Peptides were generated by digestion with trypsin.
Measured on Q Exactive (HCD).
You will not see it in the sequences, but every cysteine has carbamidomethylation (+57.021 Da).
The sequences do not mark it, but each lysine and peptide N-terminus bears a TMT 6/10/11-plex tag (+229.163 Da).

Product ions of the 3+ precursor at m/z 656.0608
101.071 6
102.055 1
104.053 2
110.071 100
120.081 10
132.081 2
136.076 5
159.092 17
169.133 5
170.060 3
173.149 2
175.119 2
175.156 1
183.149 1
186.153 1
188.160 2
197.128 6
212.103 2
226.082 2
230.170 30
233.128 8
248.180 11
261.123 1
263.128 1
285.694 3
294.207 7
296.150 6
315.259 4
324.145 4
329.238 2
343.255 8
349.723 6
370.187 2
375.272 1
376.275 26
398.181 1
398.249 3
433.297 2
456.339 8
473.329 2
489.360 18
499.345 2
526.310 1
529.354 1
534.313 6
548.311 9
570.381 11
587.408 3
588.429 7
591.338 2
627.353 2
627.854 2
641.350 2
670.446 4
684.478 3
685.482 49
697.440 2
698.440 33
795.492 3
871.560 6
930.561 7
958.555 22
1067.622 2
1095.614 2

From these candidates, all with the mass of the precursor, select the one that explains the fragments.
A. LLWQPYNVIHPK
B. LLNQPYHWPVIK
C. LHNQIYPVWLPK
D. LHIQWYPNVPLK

The answer is B. Match counts for b and y ions: 4 for A, 14 for B, 6 for C and 5 for D.

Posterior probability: 99%
Ion assignments: 376.275 [y1], 489.360 [y2], 588.429 [y3], 685.482 [y4], 871.560 [y5], 343.255 [b1], 456.339 [b2], 570.381 [b3], 698.440 [b4], 795.492 [b5], 958.555 [b6], 1095.614 [b7], 548.311 [b7(2+)], 641.350 [b8(2+)], 315.259 [a1], 670.446 [a4], 930.561 [a6], 1067.622 [a7], 169.133 [internal PV-CO], 197.128 [internal PV], 233.128 [internal PY-CO], 261.123 [internal PY], 296.150 [internal HW-CO], 324.145 [internal HW], 398.181 [internal PYH], 101.071 [immonium Q], 110.071 [immonium H], 136.076 [immonium Y], 159.092 [immonium W], 230.170 [whole tag]